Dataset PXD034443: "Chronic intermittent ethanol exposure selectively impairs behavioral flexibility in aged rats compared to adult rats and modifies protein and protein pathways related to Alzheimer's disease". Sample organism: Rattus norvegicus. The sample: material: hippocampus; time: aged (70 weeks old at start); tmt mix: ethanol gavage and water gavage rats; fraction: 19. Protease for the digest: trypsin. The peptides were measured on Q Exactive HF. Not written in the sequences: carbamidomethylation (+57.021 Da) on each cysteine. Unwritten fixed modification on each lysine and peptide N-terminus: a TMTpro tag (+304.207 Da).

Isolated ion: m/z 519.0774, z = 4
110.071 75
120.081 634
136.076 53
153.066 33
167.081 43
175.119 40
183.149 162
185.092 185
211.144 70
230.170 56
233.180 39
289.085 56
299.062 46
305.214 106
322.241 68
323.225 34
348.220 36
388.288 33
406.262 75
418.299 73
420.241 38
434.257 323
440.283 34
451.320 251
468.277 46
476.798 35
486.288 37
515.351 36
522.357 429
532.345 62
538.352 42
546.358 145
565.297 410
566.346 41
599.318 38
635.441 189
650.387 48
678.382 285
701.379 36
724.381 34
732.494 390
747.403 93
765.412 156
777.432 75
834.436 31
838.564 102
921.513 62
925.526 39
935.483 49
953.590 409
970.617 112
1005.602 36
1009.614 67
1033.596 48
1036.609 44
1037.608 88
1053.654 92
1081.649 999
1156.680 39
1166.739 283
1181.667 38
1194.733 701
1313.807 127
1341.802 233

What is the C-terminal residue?
Lysine, written K.

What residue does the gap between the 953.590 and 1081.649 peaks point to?
The two peaks differ by 128.059; this matches glutamine (Q), residue mass 128.059.

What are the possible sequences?
- TKDQLFPLAK | very high

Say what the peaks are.
120.081 F immonium, 183.149 internal-PL-CO, 211.144 internal-PL, 305.214 tag ion, 406.262 b1, 440.283 y5^2, 451.320 y1, 522.357 y2, 635.441 y3, 732.494 y4, 838.564 b2, 953.590 b3, 1053.654 a4, 1081.649 b4, 1166.739 a5, 1194.733 b5, 1313.807 a6, 1341.802 b6

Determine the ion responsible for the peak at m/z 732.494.
The ion at m/z 732.494 is y4, corresponding to the last 4 residues (PLAK), charge 1+.

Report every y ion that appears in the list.
y1, y2, y3, y4 and y5.